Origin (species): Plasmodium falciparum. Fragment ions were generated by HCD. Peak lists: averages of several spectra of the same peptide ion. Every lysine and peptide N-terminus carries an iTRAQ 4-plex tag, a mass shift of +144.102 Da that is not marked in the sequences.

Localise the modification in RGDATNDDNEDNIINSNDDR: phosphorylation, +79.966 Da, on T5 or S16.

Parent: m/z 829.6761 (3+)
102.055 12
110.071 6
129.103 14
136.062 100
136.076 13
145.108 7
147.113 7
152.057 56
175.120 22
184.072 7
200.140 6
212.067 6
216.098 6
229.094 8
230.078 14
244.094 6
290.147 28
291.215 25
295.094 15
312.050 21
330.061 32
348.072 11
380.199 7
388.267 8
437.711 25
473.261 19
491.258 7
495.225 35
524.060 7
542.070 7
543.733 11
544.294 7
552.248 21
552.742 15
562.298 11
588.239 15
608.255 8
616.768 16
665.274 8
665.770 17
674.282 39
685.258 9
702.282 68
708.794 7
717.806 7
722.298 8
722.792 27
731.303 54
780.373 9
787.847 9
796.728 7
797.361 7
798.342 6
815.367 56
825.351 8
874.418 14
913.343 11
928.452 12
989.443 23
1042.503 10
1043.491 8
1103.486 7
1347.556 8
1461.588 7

The modification sits at S16, so the peptide is RGDATNDDNEDNIINS[Phospho]NDDR. It is S16, and not T5, that fits b_8^2 at 495.225, b_11^2 at 674.282 and b_12^2 at 731.303.

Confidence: 0.99
Identified fragments:
| m/z | ion |
|---|---|
| 102.055 | Imm-E |
| 145.108 | intact tag |
| 175.120 | y_1 |
| 216.098 | TN internal |
| 230.078 | ND internal |
| 244.094 | NE internal |
| 290.147 | y_2 |
| 380.199 | b_6^2 |
| 437.711 | b_7^2 |
| 473.261 | b_3 |
| 495.225 | b_8^2 |
| 543.733 | b_9-NH3^2 |
| 544.294 | b_4 |
| 552.248 | b_9^2 |
| 552.742 | b_9^2 isotope |
| 588.239 | y_5-H3PO4 |
| 608.255 | b_10-NH3^2 |
| 616.768 | b_10^2 |
| 665.274 | b_11-H2O^2 |
| 665.770 | b_11-NH3^2 |
| 674.282 | b_11^2 |
| 702.282 | y_6-H3PO4 |
| 722.298 | b_12-H2O^2 |
| 722.792 | b_12-NH3^2 |
| 731.303 | b_12^2 |
| 787.847 | b_13^2 |
| 815.367 | y_7-H3PO4 |
| 874.418 | b_7 |
| 913.343 | y_7 |
| 928.452 | y_8-H3PO4 |
| 989.443 | b_8 |
| 1042.503 | y_9-H3PO4 |
| 1043.491 | y_9-H3PO4 isotope |
| 1103.486 | b_9 |
| 1347.556 | b_11 |
| 1461.588 | b_12 |